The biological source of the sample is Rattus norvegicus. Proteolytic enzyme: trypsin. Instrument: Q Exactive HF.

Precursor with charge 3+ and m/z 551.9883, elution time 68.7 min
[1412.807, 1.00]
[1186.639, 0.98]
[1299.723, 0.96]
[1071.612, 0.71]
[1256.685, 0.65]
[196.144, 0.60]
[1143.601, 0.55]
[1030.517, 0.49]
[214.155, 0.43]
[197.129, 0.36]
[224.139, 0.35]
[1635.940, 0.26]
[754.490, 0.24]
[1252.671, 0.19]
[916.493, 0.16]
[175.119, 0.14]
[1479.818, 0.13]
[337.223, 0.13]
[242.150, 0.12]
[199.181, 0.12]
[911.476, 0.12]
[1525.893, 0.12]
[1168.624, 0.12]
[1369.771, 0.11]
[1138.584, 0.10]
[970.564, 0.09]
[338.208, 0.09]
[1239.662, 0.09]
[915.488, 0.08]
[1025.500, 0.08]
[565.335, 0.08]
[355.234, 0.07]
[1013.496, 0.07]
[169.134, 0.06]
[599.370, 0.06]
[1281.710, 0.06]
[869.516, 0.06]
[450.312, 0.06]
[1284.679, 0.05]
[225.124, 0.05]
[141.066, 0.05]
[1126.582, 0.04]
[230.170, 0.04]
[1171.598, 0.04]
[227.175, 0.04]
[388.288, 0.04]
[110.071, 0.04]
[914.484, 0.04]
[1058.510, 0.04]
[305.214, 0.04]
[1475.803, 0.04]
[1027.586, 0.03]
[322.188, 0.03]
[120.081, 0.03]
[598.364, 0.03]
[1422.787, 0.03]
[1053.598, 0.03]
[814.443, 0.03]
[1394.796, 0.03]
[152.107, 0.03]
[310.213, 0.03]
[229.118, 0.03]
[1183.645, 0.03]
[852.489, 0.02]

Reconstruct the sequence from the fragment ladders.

At charge 3+, a precursor m/z of 551.9883 gives a neutral mass of 1652.943 Da.

y-ion ladder, read starting at the C-terminus, from H2O plus a proton (19.018):
y1 175.119: +156.101 = R
y2 322.188: +147.069 = F
y3 754.490: +432.302 = K(+304.21)
y4 869.516: +115.026 = D
y5 970.564: +101.048 = T
y6 1071.612: +101.048 = T
y7 1186.639: +115.027 = D
y8 1299.723: +113.084 = L/I
y9 1412.807: +113.084 = L/I
y10 1525.893: +113.086 = L/I
MH+ - last y ion: 128.06 = Q

b series from the N-terminal end, starting value H+ (1.007):
b2 242.150: +241.143 = maybe L/I + Q; order not shown
b3 355.234: +113.084 = L/I

This spectrum was matched to QLLLDTTDK(+304.21)FR, which has a computed mass of 1652.942 Da. Caveat: nothing in these steps tells L from I.

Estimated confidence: 0.99
Peak annotations:
1412.807  y9
1186.639  y7
1299.723  y8
1071.612  y6
214.155  a2
224.139  b2-H2O
754.490  y3
175.119  y1
337.223  b3-H2O
242.150  b2
199.181  internal LL-CO
1525.893  y10
1168.624  y7-H2O
970.564  y5
338.208  b3-NH3
565.335  b5-H2O
355.234  b3
1281.710  y8-H2O
869.516  y4
450.312  b4-H2O
225.124  b2-NH3
227.175  internal LL
305.214  whole tag
322.188  y2
120.081  imm(F)
1053.598  y6-H2O
1394.796  y9-H2O
229.118  internal LD
852.489  y4-NH3